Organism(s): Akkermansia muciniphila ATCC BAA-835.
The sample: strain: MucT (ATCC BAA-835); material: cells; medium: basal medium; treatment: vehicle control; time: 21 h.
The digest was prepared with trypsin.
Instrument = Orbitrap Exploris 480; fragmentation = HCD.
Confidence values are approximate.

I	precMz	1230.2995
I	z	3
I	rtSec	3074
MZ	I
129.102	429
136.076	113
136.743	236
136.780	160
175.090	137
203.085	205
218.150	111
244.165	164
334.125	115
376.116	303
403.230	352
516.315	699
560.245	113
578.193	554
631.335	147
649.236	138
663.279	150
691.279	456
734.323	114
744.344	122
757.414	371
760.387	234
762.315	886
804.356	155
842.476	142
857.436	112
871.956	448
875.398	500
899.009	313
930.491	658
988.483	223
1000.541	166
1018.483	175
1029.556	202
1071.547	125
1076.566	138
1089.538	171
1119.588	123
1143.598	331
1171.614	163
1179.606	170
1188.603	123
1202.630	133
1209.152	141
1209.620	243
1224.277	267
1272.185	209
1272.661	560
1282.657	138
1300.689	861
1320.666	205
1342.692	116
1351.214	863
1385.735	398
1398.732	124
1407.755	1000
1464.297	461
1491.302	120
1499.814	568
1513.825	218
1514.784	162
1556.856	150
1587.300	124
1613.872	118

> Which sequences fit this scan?
1. AMMEDIAILTGGKCITEDLGIKLENVGIEDLGQAK (prob. 99%)

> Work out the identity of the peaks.
1407.755 y27^2
762.315 b7
1351.214 y26^2
1300.689 y25^2
516.315 y5
930.491 y9
1499.814 y29^2
1272.661 y12
578.193 b5
875.398 b8
1464.297 y28^2
691.279 b6
129.102 y1-H2O
1385.735 y13
757.414 y14^2
403.230 y4
1143.598 y11
899.009 y17^2
376.116 int(MED)
1224.277 parent-H2O^3
760.387 y7
988.483 b9
1513.825 y14
1272.185 y24^2
203.085 b2
1029.556 y10
1089.538 b10
1179.606 y22^2
631.335 y6
842.476 y16^2
175.090 a2
1587.300 b30^2
1398.732 y27-H2O^2
1119.588 y21-NH3^2
1491.302 y29-NH3^2
1613.872 y31^2
1342.692 y26-NH3^2
334.125 b3
734.323 a7
218.150 y2

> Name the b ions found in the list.
b2, b3, b5, b6, b7, b8, b9, b10 and b30.

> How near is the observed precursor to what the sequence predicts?
The m/z should be 1230.2997 in theory, so the error is -0.2 ppm.

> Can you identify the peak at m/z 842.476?
The peak at m/z 842.476 is assigned to y16^2, which represents the last 16 residues (GIKLENVGIEDLGQAK), charge 2+.